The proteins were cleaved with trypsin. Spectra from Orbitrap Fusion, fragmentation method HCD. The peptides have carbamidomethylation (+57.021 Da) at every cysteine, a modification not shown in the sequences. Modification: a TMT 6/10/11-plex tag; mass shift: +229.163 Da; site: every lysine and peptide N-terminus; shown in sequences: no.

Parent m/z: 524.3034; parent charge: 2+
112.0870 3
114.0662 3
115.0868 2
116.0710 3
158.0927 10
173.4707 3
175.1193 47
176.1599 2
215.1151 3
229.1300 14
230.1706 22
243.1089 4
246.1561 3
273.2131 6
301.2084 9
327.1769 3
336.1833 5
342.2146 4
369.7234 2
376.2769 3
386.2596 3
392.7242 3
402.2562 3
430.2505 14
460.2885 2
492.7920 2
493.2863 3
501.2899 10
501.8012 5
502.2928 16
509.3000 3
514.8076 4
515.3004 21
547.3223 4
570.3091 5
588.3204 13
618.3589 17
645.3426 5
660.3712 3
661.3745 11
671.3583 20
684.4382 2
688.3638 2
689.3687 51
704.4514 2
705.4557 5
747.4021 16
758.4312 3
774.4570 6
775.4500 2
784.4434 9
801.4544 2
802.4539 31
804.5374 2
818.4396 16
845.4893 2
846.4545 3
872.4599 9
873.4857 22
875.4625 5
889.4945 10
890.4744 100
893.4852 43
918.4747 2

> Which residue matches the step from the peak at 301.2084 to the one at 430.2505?
The residue mass of glutamate (E) is 129.0426, which matches the gap of 129.0421.

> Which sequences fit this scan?
  AEASTLAR	firm

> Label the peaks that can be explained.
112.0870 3 Imm-R-NH3
114.0662 3 unknown
115.0868 2 unknown
116.0710 3 unknown
158.0927 10 y1-NH3
173.4707 3 unknown
175.1193 47 y1
176.1599 2 unknown
215.1151 3 unknown
229.1300 14 y2-NH3
230.1706 22 cleaved tag
243.1089 4 unknown
246.1561 3 y2
273.2131 6 a1
301.2084 9 b1
327.1769 3 unknown
336.1833 5 unknown
342.2146 4 y3-NH3
369.7234 2 unknown
376.2769 3 unknown
386.2596 3 unknown
392.7242 3 unknown
402.2562 3 a2
430.2505 14 b2
460.2885 2 y4
492.7920 2 unknown
493.2863 3 unknown
501.2899 10 b3
501.8012 5 unknown
502.2928 16 unknown
509.3000 3 unknown
514.8076 4 unknown
515.3004 21 precursor-H2O²⁺
547.3223 4 y5
570.3091 5 b4-H2O
588.3204 13 b4
618.3589 17 y6
645.3426 5 unknown
660.3712 3 unknown
661.3745 11 a5
671.3583 20 b5-H2O
684.4382 2 unknown
688.3638 2 unknown
689.3687 51 b5
704.4514 2 unknown
705.4557 5 unknown
747.4021 16 y7
758.4312 3 unknown
774.4570 6 a6
775.4500 2 unknown
784.4434 9 b6-H2O
801.4544 2 unknown
802.4539 31 b6
804.5374 2 unknown
818.4396 16 unknown
845.4893 2 a7
846.4545 3 unknown
872.4599 9 unknown
873.4857 22 b7
875.4625 5 unknown
889.4945 10 unknown
890.4744 100 unknown
893.4852 43 unknown
918.4747 2 unknown

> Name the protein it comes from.
PTC1m (PTC1p, A8HYL9), residues 110 to 117 (other genes whose proteins hold it: 1).

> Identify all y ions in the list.
y1, y2, y4, y5, y6 and y7.